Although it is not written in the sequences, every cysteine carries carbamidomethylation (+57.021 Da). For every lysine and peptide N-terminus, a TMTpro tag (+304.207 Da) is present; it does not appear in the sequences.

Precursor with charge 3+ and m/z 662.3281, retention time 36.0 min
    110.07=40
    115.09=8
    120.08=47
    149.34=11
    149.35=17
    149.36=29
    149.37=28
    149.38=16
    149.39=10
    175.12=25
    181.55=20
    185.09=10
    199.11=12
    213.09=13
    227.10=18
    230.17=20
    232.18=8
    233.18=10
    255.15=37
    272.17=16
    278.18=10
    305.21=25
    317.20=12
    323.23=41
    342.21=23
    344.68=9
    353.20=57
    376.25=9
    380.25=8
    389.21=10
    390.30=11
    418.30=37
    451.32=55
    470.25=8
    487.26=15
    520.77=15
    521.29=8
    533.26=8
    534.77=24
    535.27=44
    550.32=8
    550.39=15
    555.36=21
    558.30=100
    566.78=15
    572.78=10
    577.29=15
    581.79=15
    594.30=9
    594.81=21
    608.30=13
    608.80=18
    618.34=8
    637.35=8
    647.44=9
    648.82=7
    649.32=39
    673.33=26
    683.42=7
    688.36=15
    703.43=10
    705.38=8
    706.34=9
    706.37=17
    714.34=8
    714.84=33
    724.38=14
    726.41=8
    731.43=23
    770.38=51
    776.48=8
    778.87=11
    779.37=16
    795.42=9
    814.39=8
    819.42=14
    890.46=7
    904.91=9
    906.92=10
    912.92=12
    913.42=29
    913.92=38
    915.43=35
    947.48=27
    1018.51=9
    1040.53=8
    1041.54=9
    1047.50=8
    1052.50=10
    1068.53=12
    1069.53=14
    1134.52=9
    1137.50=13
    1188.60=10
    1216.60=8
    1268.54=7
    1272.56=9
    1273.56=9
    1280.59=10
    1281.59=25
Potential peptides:
* REDFSEFPDAGASPR	near certain
Modifications: only the fixed ones
Mass error: +0.7 ppm
Bonds covered: 9 of 14
Protein match: Calmodulin-binding transcription activator 2 (Camta2, Q80Y50)
Residues: 962-976
Species: Mus musculus
Neutral mass: 1983.962 Da
Order taken from the database: R1-D3, F4-S5, G11-S13
Explained peaks:
mz,ion
120.08,imm(F)
175.12,y1
255.15,y2-NH3
272.17,y2
305.21,whole tag
344.68,b3-NH3++
353.20,b3++
470.25,b5++
487.26,y5
534.77,b6++
558.30,y6
608.30,b7++
608.80,b7++ isotope
673.33,y7
688.36,b3-NH3
705.38,b3
714.34,b9++
770.38,y8
1040.53,a6
1041.54,a6 isotope
1068.53,b6
1069.53,b6 isotope
1280.59,y12
Further peaks fit a co-eluting peptide: ASSSSASSAGALESSLDR, charge 3, m/z 663.00; its peaks: b3 550.32, y5 577.29, b4 637.35, y6 706.34, b5 724.38, b6 795.42, y7 819.42, y8 890.46, y9 947.48, y10 1018.51

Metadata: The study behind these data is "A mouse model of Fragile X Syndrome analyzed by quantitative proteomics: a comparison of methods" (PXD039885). The specimen is from Mus musculus. The sample: material: cerebellum; tmt mix: wild type and Fmr1 knockout. The peptides result from digestion with trypsin. Acquisition details: instrument Orbitrap Eclipse, fragmentation HCD.